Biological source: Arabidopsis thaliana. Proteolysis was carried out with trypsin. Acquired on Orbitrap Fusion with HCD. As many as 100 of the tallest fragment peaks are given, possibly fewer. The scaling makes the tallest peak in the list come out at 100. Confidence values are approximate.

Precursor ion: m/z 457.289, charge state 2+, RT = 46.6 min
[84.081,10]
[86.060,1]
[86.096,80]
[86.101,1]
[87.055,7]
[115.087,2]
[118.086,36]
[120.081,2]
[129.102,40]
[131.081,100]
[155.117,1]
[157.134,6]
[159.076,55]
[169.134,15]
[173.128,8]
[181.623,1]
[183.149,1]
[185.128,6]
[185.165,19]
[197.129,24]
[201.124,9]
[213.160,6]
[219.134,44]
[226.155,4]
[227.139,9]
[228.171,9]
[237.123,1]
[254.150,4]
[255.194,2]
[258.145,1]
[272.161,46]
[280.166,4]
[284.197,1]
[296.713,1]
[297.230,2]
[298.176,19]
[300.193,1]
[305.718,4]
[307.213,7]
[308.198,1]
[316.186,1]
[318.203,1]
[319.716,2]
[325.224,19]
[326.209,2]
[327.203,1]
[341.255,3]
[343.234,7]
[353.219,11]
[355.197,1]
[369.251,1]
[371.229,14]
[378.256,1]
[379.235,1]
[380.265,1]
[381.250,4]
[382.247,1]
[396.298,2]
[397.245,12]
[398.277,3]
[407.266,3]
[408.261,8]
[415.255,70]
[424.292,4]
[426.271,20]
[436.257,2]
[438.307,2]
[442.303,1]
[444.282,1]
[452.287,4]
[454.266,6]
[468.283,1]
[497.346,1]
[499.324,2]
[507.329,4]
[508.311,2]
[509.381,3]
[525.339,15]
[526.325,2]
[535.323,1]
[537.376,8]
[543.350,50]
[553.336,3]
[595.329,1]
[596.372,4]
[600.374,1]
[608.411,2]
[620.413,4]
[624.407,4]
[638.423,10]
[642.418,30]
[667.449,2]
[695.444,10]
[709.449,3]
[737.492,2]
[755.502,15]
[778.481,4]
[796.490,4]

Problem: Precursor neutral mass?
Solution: From (m/z − 1.00728) × 2 we get 912.563 Da.

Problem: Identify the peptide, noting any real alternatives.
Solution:
#1 SALVKPVTV, very strong, 99%

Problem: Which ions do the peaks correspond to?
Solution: 84.081 (Imm-K-NH3), 86.096 (Imm-L/I), 118.086 (y1), 131.081 (a2), 157.134 (internal-AL-CO), 159.076 (b2), 169.134 (internal-PV-CO), 185.128 (internal-AL), 185.165 (internal-LV-CO), 197.129 (internal-PV), 201.124 (y2-H2O), 213.160 (internal-LV), 219.134 (y2), 226.155 (internal-KP), 228.171 (internal-VK), 254.150 (b3-H2O), 272.161 (b3), 280.166 (internal-PVT-H2O), 284.197 (internal-ALV), 298.176 (internal-PVT), 300.193 (y3-H2O), 318.203 (y3), 325.224 (internal-VKP), 341.255 (internal-LVK), 343.234 (a4), 353.219 (b4-H2O), 369.251 (y7-H2O++), 371.229 (b4), 378.256 (y7++), 397.245 (y4-H2O), 415.255 (y4), 424.292 (internal-VKPV), 426.271 (internal-KPVT), 438.307 (internal-LVKP), 499.324 (b5), 525.339 (y5-H2O), 526.325 (y5-NH3), 543.350 (y5), 596.372 (b6), 624.407 (y6-H2O), 642.418 (y6), 667.449 (a7), 695.444 (b7), 737.492 (y7-H2O), 755.502 (y7), 778.481 (b8-H2O), 796.490 (b8)

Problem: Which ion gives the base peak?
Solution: m/z 131.081 corresponds to a2, i.e. the first 2 residues (SA), charge 1+, minus CO.

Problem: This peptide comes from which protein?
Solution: Putative DEAD-box ATP-dependent RNA helicase 43 (RH43, Q9SZB4), residues 304 to 312 (shared; other genes: 6).

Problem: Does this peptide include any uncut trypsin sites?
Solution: None present.